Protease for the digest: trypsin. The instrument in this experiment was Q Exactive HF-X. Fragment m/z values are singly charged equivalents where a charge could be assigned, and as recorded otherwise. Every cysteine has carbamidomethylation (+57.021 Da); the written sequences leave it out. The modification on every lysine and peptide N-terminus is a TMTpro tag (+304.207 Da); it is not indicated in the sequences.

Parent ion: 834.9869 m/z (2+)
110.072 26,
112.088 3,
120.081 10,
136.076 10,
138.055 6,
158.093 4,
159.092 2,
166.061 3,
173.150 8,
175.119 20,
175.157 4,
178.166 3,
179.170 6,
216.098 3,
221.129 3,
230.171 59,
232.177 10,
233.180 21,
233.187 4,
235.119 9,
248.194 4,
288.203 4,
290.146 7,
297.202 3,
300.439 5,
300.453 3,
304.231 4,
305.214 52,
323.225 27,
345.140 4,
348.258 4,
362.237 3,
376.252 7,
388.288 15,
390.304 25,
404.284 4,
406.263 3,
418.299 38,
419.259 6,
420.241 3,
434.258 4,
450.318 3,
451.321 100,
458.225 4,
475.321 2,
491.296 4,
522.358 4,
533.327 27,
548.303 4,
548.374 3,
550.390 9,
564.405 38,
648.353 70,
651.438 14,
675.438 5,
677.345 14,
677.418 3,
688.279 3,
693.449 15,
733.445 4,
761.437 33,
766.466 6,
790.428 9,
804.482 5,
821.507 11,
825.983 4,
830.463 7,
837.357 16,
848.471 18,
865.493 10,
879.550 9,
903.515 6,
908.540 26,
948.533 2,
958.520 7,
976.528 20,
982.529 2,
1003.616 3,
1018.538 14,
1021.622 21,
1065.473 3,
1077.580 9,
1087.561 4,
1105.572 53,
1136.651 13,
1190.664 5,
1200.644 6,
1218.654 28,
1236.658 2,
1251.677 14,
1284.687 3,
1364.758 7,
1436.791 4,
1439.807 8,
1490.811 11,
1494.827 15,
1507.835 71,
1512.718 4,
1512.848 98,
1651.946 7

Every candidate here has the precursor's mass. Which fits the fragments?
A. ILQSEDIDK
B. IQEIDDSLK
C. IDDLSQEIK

Answer C: IDDLSQEIK. Counting the matched b and y ions gives 4 for A, 10 for B and 16 for C.

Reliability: 0.99
Fragment ions:
451.321 y1
648.353 b3
1105.572 b7
305.214 tag ion
418.299 b1
564.405 y2
761.437 b4
1218.654 b8
533.327 b2
908.540 y5
390.304 a1
1021.622 y6
976.528 b6
848.471 b5
693.449 y3
1251.677 y8
1136.651 y7
821.507 y4
1077.580 a7
958.520 b6-H2O
830.463 b5-H2O
1200.644 b8-H2O
675.438 y3-H2O
804.482 y4-NH3
1190.664 a8
1087.561 b7-H2O
733.445 a4
345.140 int. SQE
825.983 parent-H2O 2+
458.225 int. LSQE
216.098 int. SQ
1003.616 y6-H2O
948.533 a6